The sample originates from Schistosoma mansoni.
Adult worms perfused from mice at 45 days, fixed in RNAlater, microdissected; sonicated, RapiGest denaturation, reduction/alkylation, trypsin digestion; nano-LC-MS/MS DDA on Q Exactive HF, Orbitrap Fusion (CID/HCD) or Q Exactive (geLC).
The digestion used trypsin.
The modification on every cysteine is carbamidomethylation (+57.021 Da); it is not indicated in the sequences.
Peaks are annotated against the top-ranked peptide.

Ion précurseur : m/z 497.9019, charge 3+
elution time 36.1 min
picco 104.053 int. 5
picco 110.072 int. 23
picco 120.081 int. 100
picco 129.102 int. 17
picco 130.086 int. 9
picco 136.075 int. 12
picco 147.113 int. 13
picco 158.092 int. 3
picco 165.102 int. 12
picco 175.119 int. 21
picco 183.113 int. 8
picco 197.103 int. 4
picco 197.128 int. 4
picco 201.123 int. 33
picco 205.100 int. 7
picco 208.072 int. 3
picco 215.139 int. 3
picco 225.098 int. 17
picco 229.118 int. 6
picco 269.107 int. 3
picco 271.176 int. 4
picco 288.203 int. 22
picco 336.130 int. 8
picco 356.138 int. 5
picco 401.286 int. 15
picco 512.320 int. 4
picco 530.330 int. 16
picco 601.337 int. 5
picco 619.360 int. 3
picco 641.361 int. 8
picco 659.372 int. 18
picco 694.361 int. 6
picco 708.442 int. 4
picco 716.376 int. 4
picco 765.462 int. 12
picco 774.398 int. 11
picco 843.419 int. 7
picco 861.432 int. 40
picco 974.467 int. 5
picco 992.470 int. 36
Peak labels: [(175.119, "y1+ +R"), (288.203, "y2+ +I"), (401.286, "y3+ +I"), (530.330, "y4+ +E"), (659.372, "y5+ +E"), (774.398, "y6+ +D"), (861.432, "y7+ +S"), (992.470, "y8+ +M"), (158.092, "y1-NH3+"), (271.176, "y2-NH3+"), (512.320, "y4-H2O+"), (641.361, "y5-H2O+"), (843.419, "y7-H2O+"), (974.467, "y8-H2O+"), (197.103, "internal-SH-CO"), (225.098, "internal-SH"), (269.107, "internal-HM"), (356.138, "internal-SHM"), (104.053, "imm M"), (110.072, "imm H"), (120.081, "imm F")]
Proposed sequence: FQSHMSDEEIIR
Estimated probability: 99%
Modified residues: none | Share of listed intensity explained: 68% | Bonds covered: 8 of 11 | Protein's organism: Schistosoma mansoni | Neutral mass: 1490.684 Da | Order not fixed by the main ion series: F1-H4